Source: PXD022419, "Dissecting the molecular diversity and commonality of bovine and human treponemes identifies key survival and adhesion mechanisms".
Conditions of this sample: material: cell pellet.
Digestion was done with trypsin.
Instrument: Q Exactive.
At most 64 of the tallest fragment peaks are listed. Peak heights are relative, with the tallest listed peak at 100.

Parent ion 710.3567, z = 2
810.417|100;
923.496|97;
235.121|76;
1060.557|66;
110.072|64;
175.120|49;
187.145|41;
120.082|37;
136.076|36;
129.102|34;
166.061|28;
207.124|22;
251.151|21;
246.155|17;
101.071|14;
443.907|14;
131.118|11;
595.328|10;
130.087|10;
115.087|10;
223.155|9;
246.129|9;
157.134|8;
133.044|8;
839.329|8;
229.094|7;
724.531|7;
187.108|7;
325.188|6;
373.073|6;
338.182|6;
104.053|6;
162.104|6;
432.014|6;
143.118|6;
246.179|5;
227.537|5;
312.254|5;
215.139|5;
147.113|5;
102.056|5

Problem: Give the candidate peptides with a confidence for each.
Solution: DFPHLSQGTVYR
Est. probability: 0.99

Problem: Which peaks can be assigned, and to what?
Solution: 101.071 = imm Q, 110.072 = imm H, 120.082 = imm F, 136.076 = imm Y, 175.120 = y1, 207.124 = int PH-CO, 223.155 = int HL-CO, 235.121 = int PH, 251.151 = int HL, 338.182 = y2, 595.328 = y5, 810.417 = y7, 923.496 = y8, 1060.557 = y9

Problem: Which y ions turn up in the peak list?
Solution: y1, y2, y5, y7, y8 and y9.